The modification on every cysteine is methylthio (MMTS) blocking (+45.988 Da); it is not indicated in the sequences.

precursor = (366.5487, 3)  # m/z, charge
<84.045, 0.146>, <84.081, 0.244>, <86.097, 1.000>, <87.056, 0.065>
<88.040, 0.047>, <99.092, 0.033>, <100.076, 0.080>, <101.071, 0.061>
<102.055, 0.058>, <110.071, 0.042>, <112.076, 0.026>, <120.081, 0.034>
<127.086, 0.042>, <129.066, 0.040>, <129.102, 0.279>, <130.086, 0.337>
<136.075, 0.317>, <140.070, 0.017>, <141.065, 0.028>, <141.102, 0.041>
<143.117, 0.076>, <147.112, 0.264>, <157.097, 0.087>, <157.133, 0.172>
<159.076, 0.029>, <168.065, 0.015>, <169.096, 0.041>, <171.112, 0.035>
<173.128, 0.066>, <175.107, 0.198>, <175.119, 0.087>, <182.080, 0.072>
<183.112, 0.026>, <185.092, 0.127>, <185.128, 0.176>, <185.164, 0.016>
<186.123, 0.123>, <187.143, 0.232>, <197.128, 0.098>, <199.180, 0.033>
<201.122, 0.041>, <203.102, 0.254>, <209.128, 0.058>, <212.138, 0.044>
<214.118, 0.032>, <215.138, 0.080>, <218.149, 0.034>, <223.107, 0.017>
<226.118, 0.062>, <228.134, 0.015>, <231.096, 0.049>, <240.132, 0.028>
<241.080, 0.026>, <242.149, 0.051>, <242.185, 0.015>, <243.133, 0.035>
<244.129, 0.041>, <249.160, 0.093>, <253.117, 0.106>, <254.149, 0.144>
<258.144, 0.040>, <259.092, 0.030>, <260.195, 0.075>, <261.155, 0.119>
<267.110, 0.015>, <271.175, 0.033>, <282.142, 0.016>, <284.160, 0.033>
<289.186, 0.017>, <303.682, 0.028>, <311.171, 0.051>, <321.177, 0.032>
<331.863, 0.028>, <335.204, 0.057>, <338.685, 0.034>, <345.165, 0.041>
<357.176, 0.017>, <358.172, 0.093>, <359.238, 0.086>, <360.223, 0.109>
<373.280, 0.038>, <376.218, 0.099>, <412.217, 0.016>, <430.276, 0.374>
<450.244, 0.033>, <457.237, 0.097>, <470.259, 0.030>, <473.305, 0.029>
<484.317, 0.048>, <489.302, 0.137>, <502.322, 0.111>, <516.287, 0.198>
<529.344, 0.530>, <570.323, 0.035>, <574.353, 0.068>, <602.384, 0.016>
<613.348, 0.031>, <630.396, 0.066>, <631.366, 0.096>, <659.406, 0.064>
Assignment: VNVPWEIIK [90%]
Modified residues: none; Elemental formula: C53H84N12O13; Precursor mass error: -3.5 ppm; Intensity explained: 33%; Cleavages seen: 5 of 8; Taxon: Saccharomyces cerevisiae
Identified fragments: 84.045: imm(E-H2O) | 84.081: imm(K-NH3) | 86.097: imm(L/I) | 87.056: imm(N) | 102.055: imm(E) | 129.102: y1-H2O+ | 130.086: y1-NH3+ | 147.112: y1+ | 186.123: a2+ | 187.143: y3++ | 214.118: b2+ | 242.185: y2-H2O+ | 260.195: y2+ | 311.171: internal NVP | 373.280: y3+ | 502.322: y4+

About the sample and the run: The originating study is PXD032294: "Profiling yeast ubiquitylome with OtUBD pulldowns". Biological source: Saccharomyces cerevisiae. The proteins were cleaved with trypsin. Spectrometer: Q Exactive.